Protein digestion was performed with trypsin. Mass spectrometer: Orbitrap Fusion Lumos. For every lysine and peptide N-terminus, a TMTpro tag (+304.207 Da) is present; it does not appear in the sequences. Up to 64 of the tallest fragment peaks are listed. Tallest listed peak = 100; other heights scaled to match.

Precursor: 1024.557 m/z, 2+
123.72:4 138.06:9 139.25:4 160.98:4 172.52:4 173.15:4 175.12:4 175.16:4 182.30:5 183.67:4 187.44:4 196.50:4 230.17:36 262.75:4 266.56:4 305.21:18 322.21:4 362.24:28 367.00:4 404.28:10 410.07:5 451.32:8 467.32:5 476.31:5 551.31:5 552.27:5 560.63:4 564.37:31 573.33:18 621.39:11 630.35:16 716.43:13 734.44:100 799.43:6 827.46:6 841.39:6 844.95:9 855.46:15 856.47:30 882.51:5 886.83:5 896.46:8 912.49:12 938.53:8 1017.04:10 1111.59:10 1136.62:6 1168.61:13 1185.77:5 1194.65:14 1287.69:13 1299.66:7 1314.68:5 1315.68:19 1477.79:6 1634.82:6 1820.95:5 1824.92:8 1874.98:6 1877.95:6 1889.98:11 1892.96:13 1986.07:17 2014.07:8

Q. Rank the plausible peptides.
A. GPNGPQGPTGFP[Oxidation]GP[Oxidation]K
Estimated confidence: probable

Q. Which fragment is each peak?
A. 305.21 (tag ion) | 362.24 (b1) | 451.32 (y1) | 564.37 (y2) | 573.33 (b3) | 621.39 (y3) | 630.35 (b4) | 716.43 (y4-H2O) | 734.44 (y4) | 827.46 (a6) | 855.46 (b6) | 912.49 (b7) | 938.53 (y6) | 1136.62 (y8) | 1314.68 (b11)